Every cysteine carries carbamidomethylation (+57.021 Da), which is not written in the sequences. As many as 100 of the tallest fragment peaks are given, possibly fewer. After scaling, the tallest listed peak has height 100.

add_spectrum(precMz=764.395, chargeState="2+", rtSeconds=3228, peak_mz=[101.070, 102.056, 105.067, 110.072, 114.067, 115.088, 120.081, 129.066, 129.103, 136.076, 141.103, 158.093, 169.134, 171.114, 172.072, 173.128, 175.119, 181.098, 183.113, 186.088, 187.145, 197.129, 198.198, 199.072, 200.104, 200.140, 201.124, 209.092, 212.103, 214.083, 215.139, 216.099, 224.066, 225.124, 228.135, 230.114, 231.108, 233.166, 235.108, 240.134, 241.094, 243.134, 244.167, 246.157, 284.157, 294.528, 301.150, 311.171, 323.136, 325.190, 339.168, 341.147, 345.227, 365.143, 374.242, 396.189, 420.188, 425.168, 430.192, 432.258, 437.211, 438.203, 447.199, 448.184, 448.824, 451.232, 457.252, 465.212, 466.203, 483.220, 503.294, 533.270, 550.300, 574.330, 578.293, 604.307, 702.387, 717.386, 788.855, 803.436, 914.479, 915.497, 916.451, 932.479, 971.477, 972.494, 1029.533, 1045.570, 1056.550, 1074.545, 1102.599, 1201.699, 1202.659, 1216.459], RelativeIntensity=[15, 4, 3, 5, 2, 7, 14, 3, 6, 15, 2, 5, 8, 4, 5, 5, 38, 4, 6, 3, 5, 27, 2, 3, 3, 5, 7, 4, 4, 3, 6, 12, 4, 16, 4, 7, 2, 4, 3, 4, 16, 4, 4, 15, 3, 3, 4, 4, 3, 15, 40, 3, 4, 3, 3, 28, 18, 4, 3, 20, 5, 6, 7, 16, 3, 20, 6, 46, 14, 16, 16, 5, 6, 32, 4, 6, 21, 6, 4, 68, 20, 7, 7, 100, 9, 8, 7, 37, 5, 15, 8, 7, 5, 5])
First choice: (pyro)-QLNGSIETQAASVAR
How sure: very strong
Could also be: n/a
PTMs: cyclisation to pyroglutamate on the N-terminus; Molecular formula: C63H106N20O24; Backbone bonds with an ion: 13 of 14; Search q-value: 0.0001; Measured neutral mass: 1526.775 Da; Order not fixed by the main ion series: Q1-L2
Fragment matches:
175.119	y1
246.157	y2
345.227	y3
432.258	y4
503.294	y5
574.330	y6
702.387	y7
803.436	y8
932.479	y9
1045.570	y10
225.124	b2
339.168	b3
396.189	b4
483.220	b5
158.093	y1-NH3
914.479	y9-H2O
465.212	b5-H2O
578.293	b6-H2O
197.129	a2
311.171	a3
171.114	int(VA)
172.072	int(NG)
173.128	int(SI-CO)
183.113	int(SI-H2O)
200.104	int(QA)
200.140	int(LN-CO)
201.124	int(SI)
212.103	int(TQ-H2O)
215.139	int(IE-CO)
228.135	int(LN)
230.114	int(TQ)
243.134	int(IE)
301.150	int(TQA)
430.192	int(ETQA)
101.070	imm Q
102.056	imm E

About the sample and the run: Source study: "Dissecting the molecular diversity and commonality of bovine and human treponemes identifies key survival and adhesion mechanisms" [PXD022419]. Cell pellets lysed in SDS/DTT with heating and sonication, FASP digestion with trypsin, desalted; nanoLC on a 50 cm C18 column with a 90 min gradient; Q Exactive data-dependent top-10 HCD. Conditions of this sample: organism: Treponema sp. T19; material: cell pellet. The proteins had been digested by trypsin. The instrument was Q Exactive.